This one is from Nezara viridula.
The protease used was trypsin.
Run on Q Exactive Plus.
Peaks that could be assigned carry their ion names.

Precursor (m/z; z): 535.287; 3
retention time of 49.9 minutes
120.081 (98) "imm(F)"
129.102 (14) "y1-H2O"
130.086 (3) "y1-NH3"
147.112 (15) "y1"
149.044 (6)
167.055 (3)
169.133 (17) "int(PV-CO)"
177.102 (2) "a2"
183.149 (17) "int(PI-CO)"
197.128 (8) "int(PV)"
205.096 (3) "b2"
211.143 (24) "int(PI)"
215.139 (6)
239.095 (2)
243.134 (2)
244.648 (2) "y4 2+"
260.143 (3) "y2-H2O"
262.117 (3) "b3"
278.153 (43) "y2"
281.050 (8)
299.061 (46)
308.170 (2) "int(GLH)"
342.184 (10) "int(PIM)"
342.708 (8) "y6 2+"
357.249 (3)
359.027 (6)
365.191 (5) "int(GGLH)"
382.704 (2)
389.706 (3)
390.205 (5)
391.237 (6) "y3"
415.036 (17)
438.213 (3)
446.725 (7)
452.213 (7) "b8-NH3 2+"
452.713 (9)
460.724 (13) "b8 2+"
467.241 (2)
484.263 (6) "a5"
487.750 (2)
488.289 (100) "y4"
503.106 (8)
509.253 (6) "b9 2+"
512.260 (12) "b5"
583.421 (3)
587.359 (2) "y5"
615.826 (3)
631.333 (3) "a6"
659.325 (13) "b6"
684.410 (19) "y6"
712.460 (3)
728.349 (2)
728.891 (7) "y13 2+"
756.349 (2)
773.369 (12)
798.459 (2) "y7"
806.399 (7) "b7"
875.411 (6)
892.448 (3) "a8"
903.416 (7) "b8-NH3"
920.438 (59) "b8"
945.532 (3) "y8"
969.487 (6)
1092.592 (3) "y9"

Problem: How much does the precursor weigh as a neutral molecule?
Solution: The m/z less the proton mass (1.00728), all multiplied by 3, is 1602.839 Da.

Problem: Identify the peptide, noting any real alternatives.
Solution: FGGLHFFNPVPIMK
Assignment confidence: 0.99

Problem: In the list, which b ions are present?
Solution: b2, b3, b5, b6, b7, b8 and b9.

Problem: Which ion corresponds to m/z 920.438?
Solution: At m/z 920.438 the ion is b8, which denotes the first 8 residues (FGGLHFFN), charge 1+.

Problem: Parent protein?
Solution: Uncharacterized protein (NEZAVI_LOCUS9115, A0A9P0HDC6), residues 161 to 174.

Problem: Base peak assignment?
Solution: Peak at m/z 488.289, assigned y4: the last 4 residues (PIMK), charge 1+.